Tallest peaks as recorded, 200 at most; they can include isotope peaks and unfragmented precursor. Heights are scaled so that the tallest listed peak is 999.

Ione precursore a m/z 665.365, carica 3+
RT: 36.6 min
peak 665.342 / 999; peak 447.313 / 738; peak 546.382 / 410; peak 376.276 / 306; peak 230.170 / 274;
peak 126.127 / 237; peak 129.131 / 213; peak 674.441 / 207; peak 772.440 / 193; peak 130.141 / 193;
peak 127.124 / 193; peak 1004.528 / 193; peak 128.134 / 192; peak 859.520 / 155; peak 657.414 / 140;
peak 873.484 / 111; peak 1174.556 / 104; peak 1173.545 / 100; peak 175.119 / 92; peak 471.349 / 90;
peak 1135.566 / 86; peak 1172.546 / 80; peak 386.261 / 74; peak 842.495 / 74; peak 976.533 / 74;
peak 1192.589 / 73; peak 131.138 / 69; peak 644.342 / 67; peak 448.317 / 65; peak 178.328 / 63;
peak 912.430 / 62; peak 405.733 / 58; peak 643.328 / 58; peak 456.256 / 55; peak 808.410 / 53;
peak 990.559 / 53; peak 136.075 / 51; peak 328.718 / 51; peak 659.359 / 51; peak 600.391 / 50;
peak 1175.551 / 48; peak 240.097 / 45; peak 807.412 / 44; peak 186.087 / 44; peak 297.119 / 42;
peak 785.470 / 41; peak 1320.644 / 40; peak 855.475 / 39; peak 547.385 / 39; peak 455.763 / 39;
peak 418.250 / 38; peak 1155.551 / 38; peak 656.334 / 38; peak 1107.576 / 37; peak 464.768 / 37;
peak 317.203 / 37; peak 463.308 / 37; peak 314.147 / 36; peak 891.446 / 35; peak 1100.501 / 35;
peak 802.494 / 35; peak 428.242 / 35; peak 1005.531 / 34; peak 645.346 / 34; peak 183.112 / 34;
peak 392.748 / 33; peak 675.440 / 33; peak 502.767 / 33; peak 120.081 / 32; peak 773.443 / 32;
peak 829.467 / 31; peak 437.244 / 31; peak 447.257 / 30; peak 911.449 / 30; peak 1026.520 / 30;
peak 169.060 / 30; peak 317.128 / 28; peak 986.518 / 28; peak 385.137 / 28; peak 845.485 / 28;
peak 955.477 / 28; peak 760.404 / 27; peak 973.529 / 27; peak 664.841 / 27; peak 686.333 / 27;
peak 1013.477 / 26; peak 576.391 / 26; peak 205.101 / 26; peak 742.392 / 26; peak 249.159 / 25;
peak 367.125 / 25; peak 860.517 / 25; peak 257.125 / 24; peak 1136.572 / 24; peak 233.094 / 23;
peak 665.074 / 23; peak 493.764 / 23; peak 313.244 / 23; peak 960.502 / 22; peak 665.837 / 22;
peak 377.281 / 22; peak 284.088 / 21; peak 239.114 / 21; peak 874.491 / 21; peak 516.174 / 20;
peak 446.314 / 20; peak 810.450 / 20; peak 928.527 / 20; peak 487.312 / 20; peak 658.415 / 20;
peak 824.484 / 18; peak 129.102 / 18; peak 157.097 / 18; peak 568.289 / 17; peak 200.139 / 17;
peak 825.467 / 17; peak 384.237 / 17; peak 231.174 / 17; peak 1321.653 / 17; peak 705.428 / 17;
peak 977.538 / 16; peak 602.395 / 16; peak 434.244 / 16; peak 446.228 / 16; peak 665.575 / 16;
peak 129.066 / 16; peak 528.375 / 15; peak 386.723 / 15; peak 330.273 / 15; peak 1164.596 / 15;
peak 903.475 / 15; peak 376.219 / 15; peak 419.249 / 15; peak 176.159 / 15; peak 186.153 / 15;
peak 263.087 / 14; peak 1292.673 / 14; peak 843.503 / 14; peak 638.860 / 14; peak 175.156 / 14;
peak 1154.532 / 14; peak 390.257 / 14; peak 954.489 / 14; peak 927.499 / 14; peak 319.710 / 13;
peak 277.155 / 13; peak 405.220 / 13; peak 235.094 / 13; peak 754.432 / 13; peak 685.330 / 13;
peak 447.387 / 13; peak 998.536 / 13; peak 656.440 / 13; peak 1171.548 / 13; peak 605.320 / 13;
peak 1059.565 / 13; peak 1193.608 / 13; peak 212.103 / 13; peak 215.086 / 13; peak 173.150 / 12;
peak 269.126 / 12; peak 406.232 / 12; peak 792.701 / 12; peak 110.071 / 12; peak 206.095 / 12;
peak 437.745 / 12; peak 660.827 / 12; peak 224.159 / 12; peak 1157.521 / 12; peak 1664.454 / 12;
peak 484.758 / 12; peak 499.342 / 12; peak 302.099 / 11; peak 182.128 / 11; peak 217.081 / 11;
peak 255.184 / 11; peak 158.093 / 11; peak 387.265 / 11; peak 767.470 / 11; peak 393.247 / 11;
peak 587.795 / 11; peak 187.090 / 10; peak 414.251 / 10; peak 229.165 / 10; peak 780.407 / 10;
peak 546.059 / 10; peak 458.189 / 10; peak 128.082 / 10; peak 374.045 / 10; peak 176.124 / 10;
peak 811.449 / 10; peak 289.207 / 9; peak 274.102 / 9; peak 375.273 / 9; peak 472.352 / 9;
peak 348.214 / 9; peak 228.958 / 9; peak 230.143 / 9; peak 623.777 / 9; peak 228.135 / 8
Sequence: LK[+229.1629]EGDTMMGQQVAK[+229.1629] (99%)
Monoisotopic mass: 1993.0742 Da
Bonds covered: 12 of 13
Source protein: Prostaglandin reductase 1 (PTGR1, Q14914)
Position in protein: 57-70
Residues whose order the peaks leave open: L1-K2
Assignments:
| m/z | ion |
|---|---|
| 126.127 | reporter ion |
| 127.124 | reporter ion |
| 128.134 | reporter ion |
| 129.131 | reporter ion |
| 130.141 | reporter ion |
| 131.138 | reporter ion |
| 158.093 | int(GQ-CO) |
| 186.087 | int(GQ) |
| 187.090 | int(GQ) isotope |
| 200.139 | int(QV-CO) |
| 205.101 | int(TM-CO) |
| 215.086 | int(TM-H2O) |
| 217.081 | int(DT) |
| 224.159 | y2++ |
| 228.135 | int(QV) |
| 230.170 | cleaved tag |
| 231.174 | cleaved tag isotope |
| 233.094 | int(TM) |
| 235.094 | int(MM-CO) |
| 257.125 | int(QQ) |
| 263.087 | int(MM) |
| 274.102 | int(GDT) |
| 284.088 | int(EGD-H2O) |
| 302.099 | int(EGD) |
| 314.147 | int(GQQ) |
| 317.128 | int(MGQ) |
| 376.276 | y1 |
| 377.281 | y1 isotope |
| 386.723 | b5++ |
| 428.242 | b6-H2O++ |
| 437.244 | b6++ |
| 437.745 | b6++ isotope |
| 447.313 | y2 |
| 448.317 | y2 isotope |
| 471.349 | b2 |
| 472.352 | b2 isotope |
| 493.764 | b7-H2O++ |
| 502.767 | b7++ |
| 546.382 | y3 |
| 547.385 | y3 isotope |
| 568.289 | b8++ |
| 587.795 | b9-H2O++ |
| 600.391 | b3 |
| 657.414 | b4 |
| 658.415 | b4 isotope |
| 659.359 | precursor-H2O+++ |
| 660.827 | b10++ |
| 674.441 | y4 |
| 675.440 | y4 isotope |
| 754.432 | b5-H2O |
| 772.440 | b5 |
| 773.443 | b5 isotope |
| 785.470 | y5-NH3 |
| 802.494 | y5 |
| 842.495 | y6-NH3 |
| 843.503 | y6-NH3 isotope |
| 855.475 | b6-H2O |
| 859.520 | y6 |
| 860.517 | y6 isotope |
| 873.484 | b6 |
| 874.491 | b6 isotope |
| 973.529 | y7-NH3 |
| 976.533 | a7 |
| 977.538 | a7 isotope |
| 986.518 | b7-H2O |
| 990.559 | y7 |
| 1004.528 | b7 |
| 1005.531 | b7 isotope |
| 1107.576 | a8 |
| 1135.566 | b8 |
| 1136.572 | b8 isotope |
| 1164.596 | a9 |
| 1192.589 | b9 |
| 1320.644 | b10 |
| 1321.653 | b10 isotope |

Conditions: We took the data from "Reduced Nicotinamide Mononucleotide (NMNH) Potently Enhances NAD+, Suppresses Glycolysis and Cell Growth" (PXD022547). Biological source: Homo sapiens. Experimental condition: material: cultured cells. Proteins were subjected to digestion with trypsin. Data were collected with HCD fragmentation on Orbitrap Fusion Lumos.